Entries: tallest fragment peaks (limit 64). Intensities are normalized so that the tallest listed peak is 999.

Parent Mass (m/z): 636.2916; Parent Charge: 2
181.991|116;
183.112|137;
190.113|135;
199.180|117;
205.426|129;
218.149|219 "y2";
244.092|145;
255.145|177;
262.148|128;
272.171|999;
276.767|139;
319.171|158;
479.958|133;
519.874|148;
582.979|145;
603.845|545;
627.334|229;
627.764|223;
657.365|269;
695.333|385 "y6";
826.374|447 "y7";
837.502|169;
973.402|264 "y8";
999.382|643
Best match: LGQM(+15.99)MSFQDAK (0.90)
Modified residues: oxidation on M4
Theoretical neutral mass: 1270.5686 Da
Error: +0.0 ppm
Cleavages seen: 4 of 10
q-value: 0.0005
Protein's organism: Chaetomium thermophilum
Neutral mass: 1270.569 Da
Order not fixed by the main ion series: L1-Q3, S6-D9, A10-K11

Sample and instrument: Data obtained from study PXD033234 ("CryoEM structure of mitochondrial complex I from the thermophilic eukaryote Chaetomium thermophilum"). The sample comes from Thermochaetoides thermophila. Conditions of this sample: material: purified mitochondrial complex I. Digestion: trypsin. Instrument: Orbitrap Fusion Lumos (fragmentation by HCD).